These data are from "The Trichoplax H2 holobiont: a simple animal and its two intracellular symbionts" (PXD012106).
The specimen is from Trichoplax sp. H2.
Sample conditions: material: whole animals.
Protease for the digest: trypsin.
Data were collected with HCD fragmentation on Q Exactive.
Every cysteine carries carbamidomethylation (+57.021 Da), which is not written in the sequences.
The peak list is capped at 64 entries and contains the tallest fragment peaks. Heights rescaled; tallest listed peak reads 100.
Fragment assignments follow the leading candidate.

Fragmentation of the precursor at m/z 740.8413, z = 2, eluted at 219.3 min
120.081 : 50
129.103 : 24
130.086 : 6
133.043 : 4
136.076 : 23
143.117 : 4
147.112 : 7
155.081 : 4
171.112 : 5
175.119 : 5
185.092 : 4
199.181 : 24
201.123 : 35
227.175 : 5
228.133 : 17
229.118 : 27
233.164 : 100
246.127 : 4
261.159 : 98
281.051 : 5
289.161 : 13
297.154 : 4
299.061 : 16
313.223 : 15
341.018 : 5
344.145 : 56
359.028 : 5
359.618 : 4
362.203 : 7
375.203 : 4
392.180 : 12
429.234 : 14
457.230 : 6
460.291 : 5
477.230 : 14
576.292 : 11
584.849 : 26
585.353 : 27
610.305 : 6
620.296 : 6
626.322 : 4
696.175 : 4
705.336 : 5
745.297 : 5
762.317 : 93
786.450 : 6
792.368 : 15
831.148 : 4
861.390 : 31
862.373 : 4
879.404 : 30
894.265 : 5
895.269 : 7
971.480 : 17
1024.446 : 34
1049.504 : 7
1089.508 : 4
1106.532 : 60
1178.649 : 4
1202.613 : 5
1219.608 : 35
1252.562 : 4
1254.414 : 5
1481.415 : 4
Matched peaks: 175.119 = y_1 +R | 289.161 = y_2 +N | 762.317 = y_6 | 861.390 = y_7 +V | 1024.446 = y_8 +Y | 1252.562 = y_10 +DI | 229.118 = b_2 +DL | 344.145 = b_3 +D | 457.230 = b_4 +I | 620.296 = b_5 +Y | 745.297 = y_6-NH3 | 201.123 = a_2 | 429.234 = a_4 | 392.180 = int. DIY | 133.043 = Imm-C(cam) | 136.076 = Imm-Y
Hits:
* DLDIYVPTCDNR | high, 99%
Precursor error: +1.1 ppm; Cleavages seen: 7 of 11; Protein: PABS domain-containing protein (TRIADDRAFT_31833, B3S9Q3); Protein positions: 8-19; Stretches of unproven order: D1-L2, P7-D10
Likely interfering peptide: LFIGGLSSEVDNTK, charge 2, m/z 740.39; its peaks: 147.112 = y_1 | 261.159 = b_2 | 362.203 = y_3 | 477.230 = y_4 | 705.336 = y_6 | 792.368 = y_7 | 879.404 = y_8 | 1049.504 = y_10 | 1106.532 = y_11 | 1219.608 = y_12